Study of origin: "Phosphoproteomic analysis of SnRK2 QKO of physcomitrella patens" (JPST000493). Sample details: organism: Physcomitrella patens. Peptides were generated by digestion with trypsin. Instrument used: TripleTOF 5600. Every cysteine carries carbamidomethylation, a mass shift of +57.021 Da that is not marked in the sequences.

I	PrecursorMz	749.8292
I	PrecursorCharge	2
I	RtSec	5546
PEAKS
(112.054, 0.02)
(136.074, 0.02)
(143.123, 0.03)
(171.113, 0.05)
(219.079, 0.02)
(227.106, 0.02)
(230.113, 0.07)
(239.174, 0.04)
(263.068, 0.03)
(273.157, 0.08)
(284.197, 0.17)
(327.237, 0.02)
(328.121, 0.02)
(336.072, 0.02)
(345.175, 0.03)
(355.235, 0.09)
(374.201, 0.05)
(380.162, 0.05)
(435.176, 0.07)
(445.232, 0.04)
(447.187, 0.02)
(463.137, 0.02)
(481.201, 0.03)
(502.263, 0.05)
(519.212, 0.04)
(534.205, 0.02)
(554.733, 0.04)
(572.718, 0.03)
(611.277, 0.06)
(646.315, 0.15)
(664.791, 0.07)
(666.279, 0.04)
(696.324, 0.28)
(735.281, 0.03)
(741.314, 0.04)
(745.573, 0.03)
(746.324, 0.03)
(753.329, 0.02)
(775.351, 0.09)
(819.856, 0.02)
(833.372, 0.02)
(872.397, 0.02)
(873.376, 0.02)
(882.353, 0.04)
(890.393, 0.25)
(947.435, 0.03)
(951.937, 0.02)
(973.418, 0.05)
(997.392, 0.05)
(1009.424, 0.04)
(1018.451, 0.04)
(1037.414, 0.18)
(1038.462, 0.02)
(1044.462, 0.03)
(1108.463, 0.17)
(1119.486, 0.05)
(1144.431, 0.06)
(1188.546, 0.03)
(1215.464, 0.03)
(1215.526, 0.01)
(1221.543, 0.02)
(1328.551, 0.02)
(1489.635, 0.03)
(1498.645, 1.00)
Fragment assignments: 1144.431 (y10); 572.718 (y10++); 1215.464 (y11); 1328.551 (y12); 171.113 (b2); 284.197 (b3); 355.235 (b4); 327.237 (a4); 741.314 (p-NH3++)
Assignment: GILAM[Dioxidation]DESNATCGK
Confidence: 30%
Measured neutral mass: 1497.644 Da